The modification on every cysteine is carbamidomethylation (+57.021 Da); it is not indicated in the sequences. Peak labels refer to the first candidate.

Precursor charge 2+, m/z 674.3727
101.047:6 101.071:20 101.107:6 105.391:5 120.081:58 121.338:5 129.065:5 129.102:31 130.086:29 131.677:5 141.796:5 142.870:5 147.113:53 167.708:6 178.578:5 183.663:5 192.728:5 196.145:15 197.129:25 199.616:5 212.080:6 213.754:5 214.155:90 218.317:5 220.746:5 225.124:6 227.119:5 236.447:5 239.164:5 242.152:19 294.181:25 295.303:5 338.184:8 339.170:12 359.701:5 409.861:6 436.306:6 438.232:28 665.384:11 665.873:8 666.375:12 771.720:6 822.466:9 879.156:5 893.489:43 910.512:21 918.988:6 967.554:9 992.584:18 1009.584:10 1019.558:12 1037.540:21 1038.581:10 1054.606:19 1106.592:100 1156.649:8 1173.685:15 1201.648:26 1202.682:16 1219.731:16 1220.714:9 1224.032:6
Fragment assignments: 147.113: y1 +K, 294.181: y2 +F, 438.232: y4 +GS, 893.489: y8, 1106.592: y10 +NV, 242.152: b2 +QI, 910.512: b8, 1201.648: b11 +GSF, 129.102: y1-18, 130.086: y1-17, 225.124: b2-17, 338.184: b3-18, 339.170: b3-17, 665.384: b6-17, 1037.540: b10-17, 101.071: a1, 214.155: a2, 665.873: parent-17(2+), 101.107: immonium K, 120.081: immonium F, 666.375: parent-17(2+) 13C
Interpretation: QINVARLDGSFK [very likely, 90%]
Modified residues: none | Calculated monoisotopic mass: 1346.7306 Da | Error: +0.1 ppm | Explained intensity: 65% | Cleavages seen: 5 of 11 | Protein: Prolow-density lipoprotein receptor-related protein 1 (LRP1, Q07954) | Species: Homo sapiens | Observed mass: 1346.731 Da

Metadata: The sample comes from Homo sapiens. enzyme=trypsin. Fragment ions were generated by HCD.